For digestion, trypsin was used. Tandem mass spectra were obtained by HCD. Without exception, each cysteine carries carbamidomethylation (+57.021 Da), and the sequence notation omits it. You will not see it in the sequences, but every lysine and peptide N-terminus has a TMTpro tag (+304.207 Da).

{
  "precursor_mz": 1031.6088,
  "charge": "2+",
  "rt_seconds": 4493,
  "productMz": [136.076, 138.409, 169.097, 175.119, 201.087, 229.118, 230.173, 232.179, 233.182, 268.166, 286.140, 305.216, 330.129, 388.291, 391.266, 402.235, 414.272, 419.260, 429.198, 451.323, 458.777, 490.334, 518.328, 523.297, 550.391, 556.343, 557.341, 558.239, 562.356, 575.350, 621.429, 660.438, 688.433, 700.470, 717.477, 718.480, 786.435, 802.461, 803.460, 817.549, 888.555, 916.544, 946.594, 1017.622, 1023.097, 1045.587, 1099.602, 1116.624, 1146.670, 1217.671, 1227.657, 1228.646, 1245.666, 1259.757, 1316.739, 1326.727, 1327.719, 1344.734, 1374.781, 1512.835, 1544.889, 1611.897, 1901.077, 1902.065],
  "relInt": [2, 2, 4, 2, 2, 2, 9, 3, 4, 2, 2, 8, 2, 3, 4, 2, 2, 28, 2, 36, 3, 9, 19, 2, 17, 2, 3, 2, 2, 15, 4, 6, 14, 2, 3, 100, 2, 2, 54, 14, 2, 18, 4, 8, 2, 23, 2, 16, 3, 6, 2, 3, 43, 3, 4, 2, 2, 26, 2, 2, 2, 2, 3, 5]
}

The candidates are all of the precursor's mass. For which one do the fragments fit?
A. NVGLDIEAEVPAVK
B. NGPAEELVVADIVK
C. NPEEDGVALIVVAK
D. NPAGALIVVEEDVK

NVGLDIEAEVPAVK, listed as A. Compare the matched b and y ions: 23 for A, 5 for B, 4 for C and 5 for D.

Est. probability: 99%
What each peak is: 451.323 (y1+); 550.391 (y2+); 621.429 (y3+); 718.480 (y4+); 817.549 (y5+); 946.594 (y6+); 1017.622 (y7+); 1146.670 (y8+); 1259.757 (y9+); 1374.781 (y10+); 1544.889 (y12+); 419.260 (b1+); 518.328 (b2+); 575.350 (b3+); 688.433 (b4+); 803.460 (b5+); 916.544 (b6+); 1045.587 (b7+); 1116.624 (b8+); 1245.666 (b9+); 1344.734 (b10+); 1512.835 (b12+); 1611.897 (b13+); 700.470 (y4-H2O+); 557.341 (b3-H2O+); 786.435 (b5-NH3+); 1099.602 (b8-NH3+); 1227.657 (b9-H2O+); 1228.646 (b9-NH3+); 1326.727 (b10-H2O+); 1327.719 (b10-NH3+); 391.266 (a1+); 490.334 (a2+); 660.438 (a4+); 888.555 (a6+); 1217.671 (a9+); 1316.739 (a10+); 1023.097 (precursor-NH3++); 169.097 (internal PA); 201.087 (internal EA); 229.118 (internal LD); 268.166 (internal VPA); 286.140 (internal GLD); 330.129 (internal EAE); 429.198 (internal DIEA); 305.216 (cleaved tag)